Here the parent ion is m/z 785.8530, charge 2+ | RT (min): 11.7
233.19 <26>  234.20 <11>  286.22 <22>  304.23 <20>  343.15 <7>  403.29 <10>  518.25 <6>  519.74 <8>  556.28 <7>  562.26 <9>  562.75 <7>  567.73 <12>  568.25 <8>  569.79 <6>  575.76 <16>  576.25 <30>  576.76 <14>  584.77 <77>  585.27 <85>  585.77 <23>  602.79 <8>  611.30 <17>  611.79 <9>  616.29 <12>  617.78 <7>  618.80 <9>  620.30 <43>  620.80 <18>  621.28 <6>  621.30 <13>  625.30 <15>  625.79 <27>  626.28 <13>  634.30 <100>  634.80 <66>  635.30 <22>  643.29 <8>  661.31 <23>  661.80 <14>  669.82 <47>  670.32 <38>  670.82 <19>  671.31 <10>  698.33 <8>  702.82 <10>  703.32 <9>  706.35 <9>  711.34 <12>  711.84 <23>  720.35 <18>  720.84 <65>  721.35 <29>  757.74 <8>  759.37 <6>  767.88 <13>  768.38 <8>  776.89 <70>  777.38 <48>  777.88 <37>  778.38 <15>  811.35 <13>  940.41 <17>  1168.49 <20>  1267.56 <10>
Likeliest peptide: EVDEHSNENNVATL
Probability: 0.99
PTMs: none; Chemical formula: C63H99N19O28; Monoisotopic mass: 1569.6907 Da; Error: +0.5 ppm; Explained intensity: 34%; Bond coverage: 7 of 13; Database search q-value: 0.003; From protein: ULP1-interacting protein 4 (UIP4, Q08926); Organism: Saccharomyces cerevisiae
Labelled peaks:
634.30	b(11)^2+
584.77	b(10)^2+
776.89	prec-18^2+
669.82	b(12)^2+
721.35	y(13)^2+
233.19	y(2)
286.22	y(3)-18
304.23	y(3)
1168.49	b(10)
720.35	b(13)^2+
940.41	b(8)
811.35	b(7)
1267.56	b(11)
403.29	y(4)

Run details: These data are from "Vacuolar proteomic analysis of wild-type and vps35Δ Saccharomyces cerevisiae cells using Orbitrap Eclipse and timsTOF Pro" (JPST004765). Source organism: Saccharomyces cerevisiae. Vacuoles isolated from stationary-phase yeast cells; label-free LC-MS/MS acquired on Orbitrap Eclipse and timsTOF Pro for cross-validation. Conditions of this sample: strain: BY4741; material: isolated vacuoles; genotype: vps35 deletion; time: stationary phase. The proteins were cleaved with trypsin. Fragments were measured at unit resolution, so match them within 0.5 m/z.